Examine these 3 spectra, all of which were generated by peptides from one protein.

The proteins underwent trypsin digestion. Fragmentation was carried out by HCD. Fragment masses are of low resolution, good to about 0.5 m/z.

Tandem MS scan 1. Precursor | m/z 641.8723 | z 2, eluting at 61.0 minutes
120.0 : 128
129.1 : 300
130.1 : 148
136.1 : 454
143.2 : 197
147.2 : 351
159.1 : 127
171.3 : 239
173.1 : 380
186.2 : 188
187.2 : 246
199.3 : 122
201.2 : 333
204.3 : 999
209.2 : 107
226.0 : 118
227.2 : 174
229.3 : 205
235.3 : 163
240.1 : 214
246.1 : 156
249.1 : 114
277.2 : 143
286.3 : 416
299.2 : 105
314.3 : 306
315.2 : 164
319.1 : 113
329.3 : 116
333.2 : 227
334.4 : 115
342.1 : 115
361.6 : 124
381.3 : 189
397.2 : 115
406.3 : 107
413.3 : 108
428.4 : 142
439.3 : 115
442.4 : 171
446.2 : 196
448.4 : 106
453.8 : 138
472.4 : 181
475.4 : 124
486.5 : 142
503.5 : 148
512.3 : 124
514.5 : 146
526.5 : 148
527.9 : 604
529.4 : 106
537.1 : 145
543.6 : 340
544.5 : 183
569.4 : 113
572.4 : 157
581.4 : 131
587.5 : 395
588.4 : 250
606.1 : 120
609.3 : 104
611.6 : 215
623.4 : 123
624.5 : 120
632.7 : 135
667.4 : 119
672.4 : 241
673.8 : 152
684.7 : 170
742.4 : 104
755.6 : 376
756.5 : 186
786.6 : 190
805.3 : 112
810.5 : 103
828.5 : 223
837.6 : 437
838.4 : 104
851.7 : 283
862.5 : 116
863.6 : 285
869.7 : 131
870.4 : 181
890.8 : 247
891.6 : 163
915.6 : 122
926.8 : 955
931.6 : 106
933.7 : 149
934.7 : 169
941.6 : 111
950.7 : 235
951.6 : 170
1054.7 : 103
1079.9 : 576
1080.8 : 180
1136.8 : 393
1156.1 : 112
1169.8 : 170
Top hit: IDLIRPELEGK (confidence 0.99)
Fragment matches: 204.3 y2 | 527.9 y9^2 | 1079.9 b9 | 837.6 b7 | 1136.8 b10 | 147.2 y1 | 201.2 a2 | 314.3 a3 | 129.1 y1-H2O | 672.4 y6 | 950.7 b8 | 333.2 y3 | 828.5 y7 | 611.6 b5 | 229.3 b2 | 446.2 y4 | 186.2 y2-H2O | 1080.8 b9 13C | 951.6 b8 13C | 1169.8 y10 | 933.7 b8-NH3 | 428.4 y4-H2O | 342.1 b3 | 941.6 y8 | 1054.7 y9

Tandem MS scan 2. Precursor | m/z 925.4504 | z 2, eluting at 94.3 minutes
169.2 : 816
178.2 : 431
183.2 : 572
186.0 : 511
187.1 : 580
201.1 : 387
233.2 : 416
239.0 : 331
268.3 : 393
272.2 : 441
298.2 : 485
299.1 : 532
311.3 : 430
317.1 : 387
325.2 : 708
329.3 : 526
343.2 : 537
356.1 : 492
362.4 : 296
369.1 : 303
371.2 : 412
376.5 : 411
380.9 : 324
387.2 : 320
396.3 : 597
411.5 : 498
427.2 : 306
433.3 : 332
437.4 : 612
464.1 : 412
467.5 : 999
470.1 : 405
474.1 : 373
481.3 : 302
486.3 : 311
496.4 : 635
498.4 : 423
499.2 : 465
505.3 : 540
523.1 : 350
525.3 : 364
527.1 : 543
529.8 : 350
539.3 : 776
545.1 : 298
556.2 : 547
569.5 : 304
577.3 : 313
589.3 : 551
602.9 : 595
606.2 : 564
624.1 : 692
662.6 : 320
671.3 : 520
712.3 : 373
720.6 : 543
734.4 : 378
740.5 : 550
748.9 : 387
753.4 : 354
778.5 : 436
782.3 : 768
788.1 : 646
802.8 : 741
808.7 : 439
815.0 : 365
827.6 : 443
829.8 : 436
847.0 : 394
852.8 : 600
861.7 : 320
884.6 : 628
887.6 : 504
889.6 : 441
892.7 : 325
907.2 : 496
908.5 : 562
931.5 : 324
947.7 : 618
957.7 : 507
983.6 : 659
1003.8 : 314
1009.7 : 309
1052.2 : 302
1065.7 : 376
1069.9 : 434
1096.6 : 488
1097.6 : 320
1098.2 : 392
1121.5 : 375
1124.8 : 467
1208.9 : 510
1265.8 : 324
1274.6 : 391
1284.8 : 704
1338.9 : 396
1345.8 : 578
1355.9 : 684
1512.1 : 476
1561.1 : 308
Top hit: APVAGVAMGLVMEGDNYR (confidence 0.99)
Fragment matches: 169.2 b2 | 1284.8 y11 | 1355.9 y12 | 983.6 y8 | 884.6 y7 | 396.3 b5 | 1096.6 y9 | 268.3 b3 | 753.4 y6 | 1097.6 y9 13C

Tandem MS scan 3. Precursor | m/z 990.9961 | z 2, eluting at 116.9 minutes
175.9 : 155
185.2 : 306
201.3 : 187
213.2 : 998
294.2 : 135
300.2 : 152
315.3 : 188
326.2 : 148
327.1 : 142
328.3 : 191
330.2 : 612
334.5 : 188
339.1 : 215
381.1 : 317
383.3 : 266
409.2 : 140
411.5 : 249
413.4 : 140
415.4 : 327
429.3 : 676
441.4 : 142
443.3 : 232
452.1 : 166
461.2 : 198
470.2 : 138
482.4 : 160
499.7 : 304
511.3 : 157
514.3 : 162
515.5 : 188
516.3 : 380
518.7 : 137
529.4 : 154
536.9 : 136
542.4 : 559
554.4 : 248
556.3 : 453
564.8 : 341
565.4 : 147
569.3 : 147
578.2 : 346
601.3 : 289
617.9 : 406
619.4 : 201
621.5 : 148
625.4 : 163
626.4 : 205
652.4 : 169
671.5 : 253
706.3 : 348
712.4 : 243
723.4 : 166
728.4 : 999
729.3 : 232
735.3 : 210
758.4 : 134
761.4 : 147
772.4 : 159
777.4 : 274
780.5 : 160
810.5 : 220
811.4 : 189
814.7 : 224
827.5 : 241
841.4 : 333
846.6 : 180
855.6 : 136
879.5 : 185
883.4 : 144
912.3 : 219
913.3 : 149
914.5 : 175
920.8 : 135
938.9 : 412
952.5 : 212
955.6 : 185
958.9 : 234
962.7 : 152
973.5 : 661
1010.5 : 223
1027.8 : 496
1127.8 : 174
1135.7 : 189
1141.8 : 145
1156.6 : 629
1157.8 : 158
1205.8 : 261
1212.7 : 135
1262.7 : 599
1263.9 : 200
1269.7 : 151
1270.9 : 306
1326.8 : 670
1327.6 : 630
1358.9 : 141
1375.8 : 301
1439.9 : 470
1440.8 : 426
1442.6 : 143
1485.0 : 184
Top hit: VLTDILGLEDALGDM[Oxidation]DFK (confidence 0.99)
Fragment matches: 728.4 y6 | 213.2 b2 | 429.3 b4 | 1326.8 y12 | 1327.6 y12 13C | 1156.6 y10 | 542.4 b5 | 1439.9 y13 | 556.3 y4 | 1440.8 y13 13C | 841.4 y7 | 185.2 a2 | 671.5 y5 | 712.4 b7 | 729.3 y6 13C | 1010.5 y9-NH3 | 514.3 y9^2 or a5 | 1269.7 y11 | 409.2 y3 | 294.2 y2

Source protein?
Polyribonucleotide nucleotidyltransferase (pnp, Q9RSR1).

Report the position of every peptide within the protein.
APVAGVAMGLVMEGDNYR (463-480), VLTDILGLEDALGDMDFK (481-498), IDLIRPELEGK (688-698).

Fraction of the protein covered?
47 of 779 residues, which is 6%.